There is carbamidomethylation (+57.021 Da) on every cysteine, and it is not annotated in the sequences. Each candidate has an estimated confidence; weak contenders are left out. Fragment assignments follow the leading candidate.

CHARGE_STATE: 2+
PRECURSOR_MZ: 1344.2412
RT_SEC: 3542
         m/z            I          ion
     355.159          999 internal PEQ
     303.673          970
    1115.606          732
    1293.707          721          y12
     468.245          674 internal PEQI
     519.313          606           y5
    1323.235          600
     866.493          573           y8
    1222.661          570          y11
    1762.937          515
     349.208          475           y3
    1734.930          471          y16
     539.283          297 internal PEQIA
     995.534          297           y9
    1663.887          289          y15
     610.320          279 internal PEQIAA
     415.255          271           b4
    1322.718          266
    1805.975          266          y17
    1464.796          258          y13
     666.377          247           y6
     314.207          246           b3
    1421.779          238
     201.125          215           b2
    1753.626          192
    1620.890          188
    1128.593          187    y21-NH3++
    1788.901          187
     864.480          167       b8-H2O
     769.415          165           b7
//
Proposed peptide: SLLTPEQIAAAQK[Carbamyl]ANLESLFGLTTK 0.90
PTMs: carbamylation on K13; Chemical formula: C119H199N31O39; Monoisotopic mass: 2686.4541 Da; Precursor mass error: +5.1 ppm; Explained intensity: 68%; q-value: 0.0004

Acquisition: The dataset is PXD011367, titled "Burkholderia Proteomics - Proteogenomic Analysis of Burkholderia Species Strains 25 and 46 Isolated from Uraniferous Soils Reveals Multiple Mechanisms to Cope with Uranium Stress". Organism(s): Burkholderia sp. H5.7(2011). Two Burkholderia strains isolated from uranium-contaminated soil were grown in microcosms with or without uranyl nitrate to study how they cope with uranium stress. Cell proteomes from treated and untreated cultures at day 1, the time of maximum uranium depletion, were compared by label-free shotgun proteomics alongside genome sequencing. The sample: strain: SRS-46; genome: SAMN08567954; material: cells; treatment: uranyl nitrate; dose: 1000 µM uranium; time: 1 day; medium: 4 M medium with 0.04% yeast extract. Digestion protease: trypsin. Tandem mass spectra were obtained on Q Exactive.